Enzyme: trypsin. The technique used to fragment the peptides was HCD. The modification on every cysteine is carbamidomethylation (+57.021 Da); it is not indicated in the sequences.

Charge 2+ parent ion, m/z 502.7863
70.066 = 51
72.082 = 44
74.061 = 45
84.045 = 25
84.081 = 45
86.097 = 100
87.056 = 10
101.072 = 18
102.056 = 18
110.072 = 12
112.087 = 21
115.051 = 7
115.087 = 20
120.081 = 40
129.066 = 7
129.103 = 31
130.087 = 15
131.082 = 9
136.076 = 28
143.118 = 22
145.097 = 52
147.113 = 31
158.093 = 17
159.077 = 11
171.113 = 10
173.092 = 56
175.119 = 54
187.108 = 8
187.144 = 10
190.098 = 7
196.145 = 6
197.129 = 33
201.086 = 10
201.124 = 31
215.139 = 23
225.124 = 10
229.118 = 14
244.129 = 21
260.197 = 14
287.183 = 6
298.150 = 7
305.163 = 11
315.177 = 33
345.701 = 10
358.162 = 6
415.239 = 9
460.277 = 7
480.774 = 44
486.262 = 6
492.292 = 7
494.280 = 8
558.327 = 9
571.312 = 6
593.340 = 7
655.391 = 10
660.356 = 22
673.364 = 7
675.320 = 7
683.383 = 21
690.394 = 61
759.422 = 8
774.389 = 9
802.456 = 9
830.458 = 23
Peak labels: 175.119 y1 +R, 492.292 y4 +GLF, 593.340 y5 +T, 690.394 y6 +P, 345.701 y6++, 159.077 b2 +TG, 315.177 b3 +R, 683.383 b7, 830.458 b8 +F, 158.093 y1-NH3, 305.163 y2-NH3, 673.364 y6-NH3, 415.239 y7-NH3++, 298.150 b3-NH3, 74.061 a1, 131.082 a2, 287.183 a3, 655.391 a7, 802.456 a8, 70.066 P immonium, 86.097 L/I immonium, 112.087 R-NH3 immonium, 120.081 F immonium
Possible identities: {"TGRPTGLFR": "almost certain, 99%"}
PTMs: none; Elemental formula: C44H73N15O12; Monoisotopic mass: 1003.5563 Da; Precursor mass error: +1.7 ppm; Explained intensity: 42%; Cleavages seen: 6 of 8; Stretches of unproven order: T1-G2, G6-L7